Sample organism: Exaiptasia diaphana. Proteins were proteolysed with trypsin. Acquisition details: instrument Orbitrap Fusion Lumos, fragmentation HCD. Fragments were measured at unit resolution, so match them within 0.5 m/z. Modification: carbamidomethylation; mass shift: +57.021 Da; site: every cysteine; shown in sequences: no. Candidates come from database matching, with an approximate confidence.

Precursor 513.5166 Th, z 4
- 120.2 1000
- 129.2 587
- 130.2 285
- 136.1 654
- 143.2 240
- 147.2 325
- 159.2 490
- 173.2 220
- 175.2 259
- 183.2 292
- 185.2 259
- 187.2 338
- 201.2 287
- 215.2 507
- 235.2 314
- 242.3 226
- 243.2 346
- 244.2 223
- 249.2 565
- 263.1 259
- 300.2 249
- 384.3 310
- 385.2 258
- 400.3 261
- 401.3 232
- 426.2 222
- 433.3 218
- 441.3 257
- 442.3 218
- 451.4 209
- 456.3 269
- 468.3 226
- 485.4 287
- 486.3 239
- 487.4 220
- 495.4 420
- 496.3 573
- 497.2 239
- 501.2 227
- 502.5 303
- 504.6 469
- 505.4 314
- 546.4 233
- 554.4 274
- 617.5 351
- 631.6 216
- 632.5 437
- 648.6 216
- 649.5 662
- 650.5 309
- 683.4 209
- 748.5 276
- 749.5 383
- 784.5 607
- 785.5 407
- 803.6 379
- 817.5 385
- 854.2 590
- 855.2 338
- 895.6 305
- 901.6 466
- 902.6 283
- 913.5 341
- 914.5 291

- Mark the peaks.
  {"147.2": "y1 +K", "502.5": "y4 +NLK", "649.5": "y5 +F", "748.5": "y6 +V", "895.6": "y7 +F", "803.6": "y13^2", "854.2": "y14^2 +T", "187.2": "b2 +VS", "129.2": "y1-H2O", "485.4": "y4-NH3", "159.2": "a2", "120.2": "Imm-F", "650.5": "y5 isotope"}

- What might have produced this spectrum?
  VSGTTSDHIEEFVFNLKK
Posterior probability: 0.99

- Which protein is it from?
  Pyridoxal-dependent decarboxylase domain-containing protein 1 (A0A913X5X3), residues 502 to 519; it is shared, with other genes numbering 1.

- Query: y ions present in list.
  y1, y4, y5, y6, y7, y13 and y14.

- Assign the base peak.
  Assignment for m/z 120.2: Imm-F, i.e. the immonium ion of phenylalanine.

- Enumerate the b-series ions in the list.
  b2.